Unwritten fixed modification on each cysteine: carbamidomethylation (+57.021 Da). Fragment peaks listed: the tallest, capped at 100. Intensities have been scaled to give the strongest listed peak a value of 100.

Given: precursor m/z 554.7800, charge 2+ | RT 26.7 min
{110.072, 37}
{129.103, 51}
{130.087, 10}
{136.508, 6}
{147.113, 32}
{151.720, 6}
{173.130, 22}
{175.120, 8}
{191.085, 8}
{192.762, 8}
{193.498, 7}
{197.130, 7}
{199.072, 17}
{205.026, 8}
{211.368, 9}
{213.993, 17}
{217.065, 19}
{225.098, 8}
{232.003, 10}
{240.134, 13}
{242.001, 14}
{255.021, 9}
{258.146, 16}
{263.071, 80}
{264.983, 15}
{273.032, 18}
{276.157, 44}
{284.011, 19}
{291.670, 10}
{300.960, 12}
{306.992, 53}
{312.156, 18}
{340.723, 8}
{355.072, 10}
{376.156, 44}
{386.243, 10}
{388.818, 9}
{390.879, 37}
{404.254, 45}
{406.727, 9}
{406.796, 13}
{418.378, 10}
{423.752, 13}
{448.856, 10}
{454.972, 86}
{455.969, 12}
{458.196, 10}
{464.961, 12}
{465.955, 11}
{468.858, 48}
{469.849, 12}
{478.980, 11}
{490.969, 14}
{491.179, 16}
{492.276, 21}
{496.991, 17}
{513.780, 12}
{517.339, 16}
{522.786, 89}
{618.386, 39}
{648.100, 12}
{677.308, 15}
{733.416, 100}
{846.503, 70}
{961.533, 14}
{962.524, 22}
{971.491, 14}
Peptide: M(+15.99)DLDTIKEK [0.90]
Chemical formula: C46H81N11O18S
Monoisotopic mass: 1107.5482 Da
Intensity explained: 48%
Organism: Homo sapiens
Precursor neutral mass: 1107.545 Da
Annotated peaks: y1-18 129.103; y1-17 130.087; y1 147.113; b2-64 199.072; y2-18 258.146; b2 263.071; y2 276.157; b3-64 312.156; b3 376.156; y3-18 386.243; y3 404.254; y7^2 423.752; b4 491.179; y4 517.339; precursor-64^2 522.786; y5 618.386; y6 733.416; y7 846.503; y8 961.533

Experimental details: This one is from Homo sapiens. How were the ions fragmented? By HCD.